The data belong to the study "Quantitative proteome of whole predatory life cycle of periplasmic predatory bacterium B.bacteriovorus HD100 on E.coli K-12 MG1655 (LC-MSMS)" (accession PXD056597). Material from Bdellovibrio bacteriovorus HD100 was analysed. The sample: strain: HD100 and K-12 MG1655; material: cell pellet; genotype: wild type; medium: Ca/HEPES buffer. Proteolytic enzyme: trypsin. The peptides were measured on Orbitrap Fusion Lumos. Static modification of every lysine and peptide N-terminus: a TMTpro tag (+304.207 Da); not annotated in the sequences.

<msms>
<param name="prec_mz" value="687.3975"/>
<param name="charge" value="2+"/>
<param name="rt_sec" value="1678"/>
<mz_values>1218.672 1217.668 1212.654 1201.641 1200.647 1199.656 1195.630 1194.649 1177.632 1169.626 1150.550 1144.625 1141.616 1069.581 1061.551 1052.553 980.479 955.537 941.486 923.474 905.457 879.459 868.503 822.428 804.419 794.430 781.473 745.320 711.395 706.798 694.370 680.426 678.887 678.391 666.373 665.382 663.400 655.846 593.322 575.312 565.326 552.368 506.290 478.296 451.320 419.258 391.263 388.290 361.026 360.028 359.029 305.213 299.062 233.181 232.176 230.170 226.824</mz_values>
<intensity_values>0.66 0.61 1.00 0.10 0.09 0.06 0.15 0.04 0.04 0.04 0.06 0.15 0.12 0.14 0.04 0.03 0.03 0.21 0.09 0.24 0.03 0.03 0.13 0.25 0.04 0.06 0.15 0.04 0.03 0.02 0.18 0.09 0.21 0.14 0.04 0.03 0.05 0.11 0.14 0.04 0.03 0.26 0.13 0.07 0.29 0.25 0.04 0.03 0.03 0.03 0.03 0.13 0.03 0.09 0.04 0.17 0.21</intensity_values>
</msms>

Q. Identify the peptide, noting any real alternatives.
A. NSSTQTK
Conf.: 0.99
Alternative assignments: -

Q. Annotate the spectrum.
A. 451.320 [y1]; 552.368 [y2]; 680.426 [y3]; 781.473 [y4]; 868.503 [y5]; 955.537 [y6]; 419.258 [b1]; 506.290 [b2]; 593.322 [b3]; 694.370 [b4]; 822.428 [b5]; 923.474 [b6]; 663.400 [y3-NH3]; 575.312 [b3-H2O]; 804.419 [b5-H2O]; 905.457 [b6-H2O]; 391.263 [a1]; 478.296 [a2]; 565.326 [a3]; 666.373 [a4]; 794.430 [a5]; 678.391 [precursor-H2O(2+)]; 678.887 [precursor-NH3(2+)]; 305.213 [intact tag]

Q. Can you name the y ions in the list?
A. y1, y2, y3, y4, y5 and y6.